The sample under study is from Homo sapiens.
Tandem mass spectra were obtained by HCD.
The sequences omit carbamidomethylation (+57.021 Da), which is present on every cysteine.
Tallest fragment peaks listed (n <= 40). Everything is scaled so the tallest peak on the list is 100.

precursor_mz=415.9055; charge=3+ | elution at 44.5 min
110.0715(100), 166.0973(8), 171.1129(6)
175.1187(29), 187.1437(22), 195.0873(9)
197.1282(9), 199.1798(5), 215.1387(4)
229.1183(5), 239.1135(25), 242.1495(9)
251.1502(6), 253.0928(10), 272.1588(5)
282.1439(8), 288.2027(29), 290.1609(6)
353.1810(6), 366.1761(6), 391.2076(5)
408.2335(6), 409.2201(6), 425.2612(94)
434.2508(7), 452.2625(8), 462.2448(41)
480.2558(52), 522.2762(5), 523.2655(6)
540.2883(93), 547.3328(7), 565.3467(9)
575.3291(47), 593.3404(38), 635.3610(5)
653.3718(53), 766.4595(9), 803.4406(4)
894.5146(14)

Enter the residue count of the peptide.
11 residues.

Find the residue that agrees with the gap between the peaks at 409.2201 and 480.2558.
That is a gap of 71.0357, so it matches alanine (A) (residue mass 71.0371).

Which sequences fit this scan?
HTLGALLDHLR [near certain, 99%]

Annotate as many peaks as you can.
imm. H = 110.0715, int LG = 171.1129, y1+ = 175.1187, int TL-CO = 187.1437, int TL-H2O = 197.1282, int TL = 215.1387, int LD = 229.1183, b2+ = 239.1135, int LGA = 242.1495, int HL = 251.1502, int DH = 253.0928, int TLG = 272.1588, y2+ = 288.2027, int LDH = 366.1761, b4-H2O+ = 391.2076, y3-NH3+ = 408.2335, b4+ = 409.2201, y3+ = 425.2612, a5+ = 452.2625, b5-H2O+ = 462.2448, b5+ = 480.2558, y4-H2O+ = 522.2762, y4-NH3+ = 523.2655, y4+ = 540.2883, a6+ = 565.3467, b6-H2O+ = 575.3291, b6+ = 593.3404, y5-H2O+ = 635.3610, y5+ = 653.3718, y6+ = 766.4595, b8-H2O+ = 803.4406, y8+ = 894.5146